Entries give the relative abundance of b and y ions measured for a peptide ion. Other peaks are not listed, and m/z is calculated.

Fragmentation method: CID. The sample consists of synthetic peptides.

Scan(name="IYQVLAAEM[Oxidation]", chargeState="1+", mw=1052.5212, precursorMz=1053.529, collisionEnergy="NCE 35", peak_mz=[405.213, 437.170, 504.282, 550.254, 617.366, 649.323, 688.403, 759.440, 777.381, 888.483, 940.444], h=[0.02, 0.06, 0.07, 0.10, 0.13, 0.05, 0.41, 0.70, 0.09, 1.00, 0.02], label=["b3", "y4", "b4", "y5", "b5", "y6", "b6", "b7", "y7", "b8", "y8"])

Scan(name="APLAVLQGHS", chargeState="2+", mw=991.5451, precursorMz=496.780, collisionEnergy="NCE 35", peak_mz=[169.097, 243.109, 282.181, 300.130, 353.218, 356.193, 412.735, 428.189, 444.259, 452.287, 461.261, 541.273, 565.371, 640.341, 693.429, 711.378, 750.451, 824.462], h=[0.35, 0.04, 0.42, 0.19, 0.46, 0.04, 0.21, 0.35, 0.50, 0.79, 1.00, 0.85, 0.21, 0.58, 0.19, 0.65, 0.04, 0.40], label=["b2", "y2", "b3", "y3", "b4", "y7^2+", "y8^2+", "y4", "b9^2+", "b5", "y9^2+", "y5", "b6", "y6", "b7", "y7", "b8", "y8"])

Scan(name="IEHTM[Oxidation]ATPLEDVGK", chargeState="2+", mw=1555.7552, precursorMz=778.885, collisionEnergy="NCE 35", peak_mz=[303.203, 380.193, 418.230, 481.241, 547.272, 589.292, 628.276, 657.822, 660.356, 699.313, 705.832, 722.343, 757.409, 800.361, 858.457, 929.494, 1010.498, 1076.529, 1139.540, 1177.577, 1254.567, 1314.636, 1353.635, 1410.657], h=[0.11, 0.09, 0.07, 0.06, 0.05, 0.02, 0.12, 1.00, 0.01, 0.11, 0.01, 0.08, 0.47, 0.17, 0.18, 0.25, 0.04, 0.16, 0.08, 0.22, 0.16, 0.02, 0.13, 0.04], label=["y3", "b3", "y4", "b4", "y5", "y11^2+", "b5", "y12^2+", "y6", "b6", "b13^2+", "y13^2+", "y7", "b7", "y8", "y9", "b9", "y10", "b10", "y11", "b11", "y12", "b12", "b13"])

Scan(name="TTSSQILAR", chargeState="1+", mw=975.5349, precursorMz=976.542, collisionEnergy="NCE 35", peak_mz=[359.240, 377.167, 472.324, 505.225, 600.383, 618.309, 687.415, 731.393, 774.447, 802.430, 875.495], h=[0.23, 0.05, 0.31, 0.28, 1.00, 0.51, 0.51, 0.19, 0.44, 0.16, 0.28], label=["y3", "b4", "y4", "b5", "y5", "b6", "y6", "b7", "y7", "b8", "y8"])

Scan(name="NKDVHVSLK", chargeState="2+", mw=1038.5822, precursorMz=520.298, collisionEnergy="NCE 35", peak_mz=[243.145, 260.197, 341.716, 347.229, 358.172, 390.704, 399.229, 446.297, 447.246, 457.241, 463.277, 583.356, 594.299, 682.425, 693.368, 780.400, 797.452, 893.484], h=[0.20, 0.03, 0.05, 0.20, 0.14, 0.02, 0.02, 0.15, 0.07, 0.14, 0.27, 0.29, 0.12, 0.39, 0.19, 0.08, 1.00, 0.15], label=["b2", "y2", "y6^2+", "y3", "b3", "b7^2+", "y7^2+", "y4", "b8^2+", "b4", "y8^2+", "y5", "b5", "y6", "b6", "b7", "y7", "b8"])

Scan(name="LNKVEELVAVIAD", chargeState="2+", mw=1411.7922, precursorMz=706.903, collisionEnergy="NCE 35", peak_mz=[205.082, 318.166, 356.229, 357.195, 417.234, 455.298, 463.271, 488.271, 498.790, 548.324, 584.340, 587.340, 593.340, 604.866, 640.385, 650.361, 713.383, 826.467, 829.467, 925.535, 958.509, 996.572, 1057.578, 1095.641, 1185.672, 1208.725], h=[0.02, 0.20, 0.06, 0.02, 0.06, 0.05, 0.02, 0.35, 0.16, 0.58, 0.18, 0.13, 0.02, 0.58, 0.21, 0.04, 0.05, 0.27, 0.06, 1.00, 0.04, 0.28, 0.02, 0.89, 0.02, 0.16], label=["y2", "y3", "b3", "b6^2+", "y4", "b4", "b8^2+", "y5", "b9^2+", "b10^2+", "b5", "y6", "y11^2+", "b11^2+", "b12^2+", "y12^2+", "b6", "b7", "y8", "b8", "y9", "b9", "y10", "b10", "y11", "b11"])

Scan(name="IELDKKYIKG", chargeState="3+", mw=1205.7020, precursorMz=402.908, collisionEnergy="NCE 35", peak_mz=[204.134, 243.134, 304.692, 317.218, 356.218, 364.221, 368.739, 426.253, 445.753, 471.245, 480.282, 482.795, 547.316, 566.342, 608.377], h=[0.01, 0.20, 0.04, 0.01, 0.02, 0.02, 0.59, 0.03, 0.09, 0.19, 0.05, 1.00, 0.39, 0.03, 0.04], label=["y2", "b2", "y5^2+", "y3", "b3", "b6^2+", "y6^2+", "y7^2+", "b7^2+", "b4", "y4", "y8^2+", "y9^2+", "b9^2+", "y5"])

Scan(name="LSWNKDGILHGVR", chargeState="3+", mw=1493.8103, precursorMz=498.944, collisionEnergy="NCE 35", peak_mz=[175.119, 201.123, 234.638, 274.187, 291.180, 315.174, 331.209, 347.722, 372.687, 376.232, 387.203, 401.198, 433.746, 457.740, 468.268, 514.282, 554.815, 581.352, 582.812, 611.322, 629.341, 647.854, 660.857, 691.370, 694.436, 744.367, 751.457, 801.389, 866.484, 914.473, 1027.557], h=[0.10, 0.11, 0.33, 0.06, 0.23, 0.01, 0.49, 0.02, 0.01, 0.66, 0.01, 0.02, 0.12, 0.01, 0.81, 0.02, 0.16, 0.28, 0.19, 0.04, 0.05, 1.00, 0.03, 0.64, 0.02, 0.24, 0.08, 0.08, 0.07, 0.23, 0.10], label=["y1", "b2", "y4^2+", "y2", "y5^2+", "b5^2+", "y3", "y6^2+", "b6^2+", "y7^2+", "b3", "b7^2+", "y8^2+", "b8^2+", "y4", "b9^2+", "y10^2+", "y5", "b10^2+", "b11^2+", "b5", "y11^2+", "b12^2+", "y12^2+", "y6", "b6", "y7", "b7", "y8", "b8", "b9"])

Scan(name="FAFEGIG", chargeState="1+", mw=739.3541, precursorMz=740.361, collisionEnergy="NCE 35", peak_mz=[366.181, 375.187, 495.224, 522.256, 552.245, 665.329], h=[0.01, 0.02, 0.10, 0.05, 0.08, 1.00], label=["b3", "y4", "b4", "y5", "b5", "b6"])

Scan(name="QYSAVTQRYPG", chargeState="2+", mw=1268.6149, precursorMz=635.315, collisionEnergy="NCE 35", peak_mz=[292.129, 336.155, 361.185, 379.161, 446.238, 450.198, 467.741, 489.754, 492.257, 549.267, 571.285, 597.799, 620.315, 650.314, 721.363, 778.373, 820.431, 891.468, 934.474, 978.500, 1097.537], h=[0.10, 0.13, 0.07, 0.04, 0.04, 0.07, 0.01, 0.12, 0.27, 0.73, 0.13, 0.46, 0.37, 0.04, 1.00, 0.06, 0.22, 0.16, 0.15, 0.34, 0.88], label=["b2", "y3", "y6^2+", "b3", "y8^2+", "b4", "b8^2+", "y9^2+", "y4", "b5", "y10^2+", "b10^2+", "y5", "b6", "y6", "b7", "y7", "y8", "b8", "y9", "b9"])

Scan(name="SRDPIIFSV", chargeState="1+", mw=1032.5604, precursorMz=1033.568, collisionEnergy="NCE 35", peak_mz=[352.187, 359.167, 465.271, 569.304, 578.355, 675.408, 682.388, 790.435, 829.457, 916.489, 946.536], h=[0.02, 1.00, 0.03, 0.12, 0.01, 0.11, 0.25, 0.01, 0.35, 0.37, 0.04], label=["y3", "b3", "y4", "b5", "y5", "y6", "b6", "y7", "b7", "b8", "y8"])

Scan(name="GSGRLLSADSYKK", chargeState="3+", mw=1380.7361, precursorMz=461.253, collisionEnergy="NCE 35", peak_mz=[145.061, 147.113, 236.137, 263.155, 275.208, 292.679, 320.669, 336.195, 356.187, 358.183, 371.714, 399.703, 429.227, 438.271, 456.245, 471.267, 472.743, 512.787, 525.303, 554.275, 584.352, 590.838, 618.323, 619.349, 640.330, 662.865, 671.383, 711.367, 742.421, 798.399, 857.448, 944.480, 1107.543], h=[0.04, 0.05, 0.02, 0.27, 0.05, 0.18, 0.22, 0.06, 0.26, 0.35, 0.06, 0.45, 0.11, 0.18, 0.02, 0.11, 0.04, 0.02, 0.40, 0.01, 0.49, 0.02, 0.08, 1.00, 0.64, 0.03, 0.15, 0.31, 0.12, 0.47, 0.10, 0.02, 0.06], label=["b2", "y1", "b5^2+", "y4^2+", "y2", "b6^2+", "y5^2+", "b7^2+", "y6^2+", "b4", "b8^2+", "y7^2+", "b9^2+", "y3", "y8^2+", "b5", "b10^2+", "y9^2+", "y4", "b11^2+", "b6", "y10^2+", "b12^2+", "y11^2+", "y5", "y12^2+", "b7", "y6", "b8", "y7", "b9", "b10", "b11"])

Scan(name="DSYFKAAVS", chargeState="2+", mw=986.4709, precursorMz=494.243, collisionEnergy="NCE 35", peak_mz=[203.066, 205.118, 276.155, 311.682, 321.150, 347.193, 366.130, 392.187, 393.213, 436.729, 441.721, 475.287, 513.198, 622.356, 641.293, 712.330, 783.367, 785.419, 882.436], h=[0.13, 0.08, 0.02, 0.02, 0.01, 0.05, 0.11, 0.04, 0.29, 0.03, 0.73, 0.30, 0.11, 0.58, 0.04, 0.05, 0.27, 0.39, 1.00], label=["b2", "y2", "y3", "y6^2+", "b5^2+", "y4", "b3", "b7^2+", "y7^2+", "y8^2+", "b8^2+", "y5", "b4", "y6", "b5", "b6", "b7", "y7", "b8"])